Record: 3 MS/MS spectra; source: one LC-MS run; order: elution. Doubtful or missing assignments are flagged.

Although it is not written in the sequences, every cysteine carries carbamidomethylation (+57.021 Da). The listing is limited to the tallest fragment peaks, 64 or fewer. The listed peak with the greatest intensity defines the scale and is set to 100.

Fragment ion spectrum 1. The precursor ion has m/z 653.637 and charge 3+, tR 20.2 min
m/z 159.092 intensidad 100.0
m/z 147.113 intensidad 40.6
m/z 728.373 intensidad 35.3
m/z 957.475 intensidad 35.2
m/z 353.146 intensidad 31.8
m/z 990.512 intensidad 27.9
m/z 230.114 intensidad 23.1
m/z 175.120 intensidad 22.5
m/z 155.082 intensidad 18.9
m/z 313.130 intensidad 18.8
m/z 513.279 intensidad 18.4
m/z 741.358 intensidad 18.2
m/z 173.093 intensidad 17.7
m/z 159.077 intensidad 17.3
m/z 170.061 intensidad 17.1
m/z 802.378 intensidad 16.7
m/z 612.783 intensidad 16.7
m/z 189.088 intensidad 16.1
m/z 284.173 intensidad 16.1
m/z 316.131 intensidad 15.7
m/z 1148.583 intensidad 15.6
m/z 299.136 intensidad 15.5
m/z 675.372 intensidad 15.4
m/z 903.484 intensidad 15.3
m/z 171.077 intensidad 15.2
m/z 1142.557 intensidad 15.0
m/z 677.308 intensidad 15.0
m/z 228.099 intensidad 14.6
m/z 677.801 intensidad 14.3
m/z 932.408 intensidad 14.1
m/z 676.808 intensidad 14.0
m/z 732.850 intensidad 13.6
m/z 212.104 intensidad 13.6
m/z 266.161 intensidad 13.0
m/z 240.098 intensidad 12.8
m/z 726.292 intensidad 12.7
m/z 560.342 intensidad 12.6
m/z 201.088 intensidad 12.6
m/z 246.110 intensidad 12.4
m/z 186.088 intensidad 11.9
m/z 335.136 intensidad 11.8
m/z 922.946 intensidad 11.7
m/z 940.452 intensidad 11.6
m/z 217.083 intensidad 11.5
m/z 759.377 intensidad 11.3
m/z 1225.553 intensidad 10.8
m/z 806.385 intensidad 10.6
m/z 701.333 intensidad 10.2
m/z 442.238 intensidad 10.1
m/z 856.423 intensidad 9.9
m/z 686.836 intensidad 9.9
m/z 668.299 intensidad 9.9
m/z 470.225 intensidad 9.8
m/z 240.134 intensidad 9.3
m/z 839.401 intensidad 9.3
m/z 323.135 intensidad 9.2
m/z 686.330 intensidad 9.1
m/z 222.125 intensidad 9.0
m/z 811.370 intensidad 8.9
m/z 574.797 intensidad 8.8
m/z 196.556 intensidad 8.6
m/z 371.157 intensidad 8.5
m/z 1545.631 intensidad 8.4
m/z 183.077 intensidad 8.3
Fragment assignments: y1 +K (147.113), y2 +H (284.173), y4 +TQ (513.279), y6 +SQ (728.373), y7 +Q (856.423), y8 +T (957.475), y10 +GQ (1142.557), y12++ +TQ (686.330), y2-H2O (266.161), y7-NH3 (839.401), y8-NH3 (940.452), y13-H2O++ (741.358), y14-NH3++ (806.385), b3-H2O (313.130), Imm-W (159.092), y12++ isotope (686.836)
Proposed sequence: GSWEQTQGQTQSQTQHK (0.99)
Elemental formula: C80H123N27O31
Calculated mass: 1957.8878 Da
Explained intensity: 36%
Backbone bonds with an ion: 8 of 16
Taxon: Sparus aurata

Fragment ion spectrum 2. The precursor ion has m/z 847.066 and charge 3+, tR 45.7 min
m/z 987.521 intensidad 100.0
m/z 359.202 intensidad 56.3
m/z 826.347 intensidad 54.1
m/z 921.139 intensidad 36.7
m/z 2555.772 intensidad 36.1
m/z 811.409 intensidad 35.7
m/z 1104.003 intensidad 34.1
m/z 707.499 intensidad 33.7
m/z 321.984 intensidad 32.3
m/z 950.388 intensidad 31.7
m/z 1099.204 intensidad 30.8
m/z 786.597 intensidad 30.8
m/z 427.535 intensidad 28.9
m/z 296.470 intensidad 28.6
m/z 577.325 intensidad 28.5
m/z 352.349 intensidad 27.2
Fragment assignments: y3 +SPR (359.202), y9 (987.521), b9 (826.347)
Proposed sequence: TNSGSHGNAPANDESINTNSLVSPR (0.60)

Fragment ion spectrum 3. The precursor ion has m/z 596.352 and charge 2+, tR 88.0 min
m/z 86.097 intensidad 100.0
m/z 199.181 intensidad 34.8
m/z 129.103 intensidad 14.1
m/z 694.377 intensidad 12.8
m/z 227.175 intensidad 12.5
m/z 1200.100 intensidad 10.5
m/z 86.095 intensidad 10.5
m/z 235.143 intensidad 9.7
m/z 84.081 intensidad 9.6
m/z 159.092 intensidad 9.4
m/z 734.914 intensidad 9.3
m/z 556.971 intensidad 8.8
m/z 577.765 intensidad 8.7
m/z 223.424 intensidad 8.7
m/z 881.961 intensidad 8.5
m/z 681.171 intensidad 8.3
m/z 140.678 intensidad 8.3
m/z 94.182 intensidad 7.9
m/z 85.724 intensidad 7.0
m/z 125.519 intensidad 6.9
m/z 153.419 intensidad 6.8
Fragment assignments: y6 (694.377), b2 +LL (227.175), y1-H2O (129.103), a2 (199.181), Imm-K-NH3 (84.081), Imm-L/I (86.097)
Proposed sequence: LLTGLGYEVVK (0.60)

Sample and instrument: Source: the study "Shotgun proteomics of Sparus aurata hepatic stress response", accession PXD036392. The sample under study is from Sparus aurata. Sample conditions: material: liver; trial: overcrowding; time: 54 days. Proteins were proteolysed with trypsin. Spectra were acquired on Q Exactive.